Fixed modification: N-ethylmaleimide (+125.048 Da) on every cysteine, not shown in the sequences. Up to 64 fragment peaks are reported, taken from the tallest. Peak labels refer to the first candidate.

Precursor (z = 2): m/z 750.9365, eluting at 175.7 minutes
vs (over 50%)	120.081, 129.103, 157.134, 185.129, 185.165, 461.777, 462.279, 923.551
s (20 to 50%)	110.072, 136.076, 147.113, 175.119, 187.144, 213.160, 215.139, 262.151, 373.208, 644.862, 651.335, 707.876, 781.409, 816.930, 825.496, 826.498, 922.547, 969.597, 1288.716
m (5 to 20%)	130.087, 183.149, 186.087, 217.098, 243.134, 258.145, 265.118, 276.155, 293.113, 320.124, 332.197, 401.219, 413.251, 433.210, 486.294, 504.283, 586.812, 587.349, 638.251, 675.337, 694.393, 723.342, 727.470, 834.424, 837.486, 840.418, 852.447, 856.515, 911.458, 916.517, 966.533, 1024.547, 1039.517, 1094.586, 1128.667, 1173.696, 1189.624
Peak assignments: 147.113: y1; 276.155: y2; 373.208: y3; 486.294: y4; 727.470: y6; 856.515: y7; 969.597: y8; 1173.696: y10; 587.349: y10 2+; 1288.716: y11; 644.862: y11 2+; 694.393: y12 2+; 213.160: b2; 1128.667: b10; 129.103: y1-H2O; 130.087: y1-NH3; 258.145: y2-H2O; 185.165: a2; 320.124: int DGF; 433.210: int DGFL; 120.081: Imm-F
Proposed peptide: LVDGFLELKLPEK, probability 0.99
PTMs: none; Elemental formula: C71H117N15O20; Calculated monoisotopic mass: 1499.8599 Da; Precursor mass error: -1.0 ppm; Explained intensity: 38%; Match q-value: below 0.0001; Observed mass: 1499.858 Da; Order not shown by the fragments: G4-F5, L8-K9

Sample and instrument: Source species: Drosophila melanogaster. Conditions of this sample: strain: S2R+; material: cells; genotype: control knockdown (lacZ dsRNA). The digest was prepared with trypsin. Spectra from Q Exactive Plus, fragmentation method HCD.